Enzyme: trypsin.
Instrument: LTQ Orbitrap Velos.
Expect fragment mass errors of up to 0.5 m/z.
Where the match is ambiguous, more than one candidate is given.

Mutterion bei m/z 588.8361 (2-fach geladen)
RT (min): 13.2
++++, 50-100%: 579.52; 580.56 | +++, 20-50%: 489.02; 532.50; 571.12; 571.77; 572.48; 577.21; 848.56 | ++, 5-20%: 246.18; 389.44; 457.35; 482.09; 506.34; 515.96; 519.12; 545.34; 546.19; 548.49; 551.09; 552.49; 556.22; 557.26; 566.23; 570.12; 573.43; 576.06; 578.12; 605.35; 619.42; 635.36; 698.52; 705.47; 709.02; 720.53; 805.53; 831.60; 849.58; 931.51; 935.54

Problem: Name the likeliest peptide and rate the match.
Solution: LSKQTLMEVK, probability 0.99

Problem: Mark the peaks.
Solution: 246.18 y2 +VK, 506.34 y4 +ME, 619.42 y5 +L, 720.53 y6 +T, 848.56 y7 +Q, 489.02 y8^2+ +K, 532.50 y9^2+ +S, 457.35 b4, 931.51 b8, 515.96 b9^2+ +V, 579.52 parent-H2O^2+, 849.58 y7 iso1

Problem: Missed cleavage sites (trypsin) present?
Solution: Yes, 1; the enzyme did not cut after K3.

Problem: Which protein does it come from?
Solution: Hexokinase-1 (Hk1, P05708), residues 479 to 488.

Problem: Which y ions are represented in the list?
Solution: y2, y4, y5, y6, y7, y8 and y9.

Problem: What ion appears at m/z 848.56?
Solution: m/z 848.56 is assigned as y7, that is, the last 7 residues (QTLMEVK), charge 1+.